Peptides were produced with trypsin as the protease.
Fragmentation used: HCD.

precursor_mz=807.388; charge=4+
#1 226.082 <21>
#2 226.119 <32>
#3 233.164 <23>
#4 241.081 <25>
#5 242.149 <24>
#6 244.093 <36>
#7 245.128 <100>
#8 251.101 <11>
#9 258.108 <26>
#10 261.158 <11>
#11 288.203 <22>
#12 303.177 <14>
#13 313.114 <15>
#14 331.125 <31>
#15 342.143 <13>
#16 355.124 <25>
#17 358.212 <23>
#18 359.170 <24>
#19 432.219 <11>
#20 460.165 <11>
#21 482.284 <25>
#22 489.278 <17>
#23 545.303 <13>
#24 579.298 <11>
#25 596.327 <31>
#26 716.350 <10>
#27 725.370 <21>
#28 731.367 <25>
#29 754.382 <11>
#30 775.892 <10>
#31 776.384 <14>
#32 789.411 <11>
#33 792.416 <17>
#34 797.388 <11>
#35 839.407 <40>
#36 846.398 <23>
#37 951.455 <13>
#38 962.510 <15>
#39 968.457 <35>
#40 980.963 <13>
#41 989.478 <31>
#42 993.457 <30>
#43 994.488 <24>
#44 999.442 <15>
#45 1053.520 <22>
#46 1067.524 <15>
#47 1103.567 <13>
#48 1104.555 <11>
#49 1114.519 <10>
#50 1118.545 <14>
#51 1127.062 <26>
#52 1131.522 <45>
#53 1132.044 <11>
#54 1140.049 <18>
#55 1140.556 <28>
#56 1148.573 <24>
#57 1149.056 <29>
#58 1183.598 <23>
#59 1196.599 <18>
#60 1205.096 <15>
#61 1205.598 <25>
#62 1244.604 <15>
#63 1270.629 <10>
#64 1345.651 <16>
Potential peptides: no reliable match